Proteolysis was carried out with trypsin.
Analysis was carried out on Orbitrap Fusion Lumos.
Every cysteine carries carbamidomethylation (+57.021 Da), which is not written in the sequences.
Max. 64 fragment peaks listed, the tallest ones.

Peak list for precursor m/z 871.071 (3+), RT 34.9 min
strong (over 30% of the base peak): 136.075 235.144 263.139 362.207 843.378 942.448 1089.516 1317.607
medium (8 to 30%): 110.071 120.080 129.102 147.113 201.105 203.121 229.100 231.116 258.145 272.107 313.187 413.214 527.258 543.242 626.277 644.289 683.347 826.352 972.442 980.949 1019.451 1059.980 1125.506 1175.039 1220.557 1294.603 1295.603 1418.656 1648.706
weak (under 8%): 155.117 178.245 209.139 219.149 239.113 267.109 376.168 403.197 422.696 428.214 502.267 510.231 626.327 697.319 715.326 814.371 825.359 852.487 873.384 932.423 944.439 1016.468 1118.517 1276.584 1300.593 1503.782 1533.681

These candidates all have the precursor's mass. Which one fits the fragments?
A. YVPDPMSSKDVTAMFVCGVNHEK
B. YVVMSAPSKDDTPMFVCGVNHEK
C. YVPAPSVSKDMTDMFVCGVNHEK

Answer: B

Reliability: high, 99%
Peak labels: 110.071 -> imm H | 120.080 -> imm F | 129.102 -> y1-H2O | 136.075 -> imm Y | 147.113 -> y1 | 201.105 -> internal PM-CO | 203.121 -> internal VM-CO | 229.100 -> internal PM | 231.116 -> internal VM | 235.144 -> a2 | 239.113 -> internal HE-CO | 258.145 -> y2-H2O | 263.139 -> b2 | 267.109 -> internal HE | 313.187 -> internal PSK | 362.207 -> b3 | 376.168 -> internal PMF | 413.214 -> y3 | 428.214 -> internal PSKD | 510.231 -> y4-NH3 | 527.258 -> y4 | 543.242 -> internal PSKDD | 626.327 -> y5 | 644.289 -> internal PSKDDT | 683.347 -> y6 | 826.352 -> y7-NH3 | 843.378 -> y7 | 932.423 -> y16 2+ | 942.448 -> y8 | 972.442 -> y17-NH3 2+ | 980.949 -> y17 2+ | 1016.468 -> y18 2+ | 1059.980 -> y19 2+ | 1089.516 -> y9 | 1125.506 -> y20 2+ | 1175.039 -> y21 2+ | 1220.557 -> y10 | 1276.584 -> b12-H2O | 1294.603 -> b12 | 1295.603 -> b12 13C | 1300.593 -> y11-NH3 | 1317.607 -> y11 | 1418.656 -> y12 | 1533.681 -> y13 | 1648.706 -> y14